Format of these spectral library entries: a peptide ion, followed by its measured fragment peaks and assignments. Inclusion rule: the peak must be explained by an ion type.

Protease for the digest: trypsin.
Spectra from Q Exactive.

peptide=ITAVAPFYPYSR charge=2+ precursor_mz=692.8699
[1271.632,3] y11
[1170.594,20] y10
[1099.552,14] y9
[1000.488,42] y8
[929.451,100] y7
[832.398,6] y6
[685.329,8] y5
[522.266,19] y4
[505.240,5] y4-NH3
[465.229,9] y7²⁺
[408.190,5] y3-NH3
[385.244,7] b4
[357.250,7] a4
[343.197,14] int. TAVA
[339.202,6] int. AVAP
[286.176,9] b3
[272.158,14] int. TAV
[268.165,27] b3-H2O
[242.150,8] int. AVA
[215.139,31] b2
[197.128,30] b2-H2O
[187.144,18] a2
[175.119,48] y1
[171.113,21] int. AV
[143.118,17] int. AV-CO
[136.076,49] immonium Y
Reliability: secure, 99%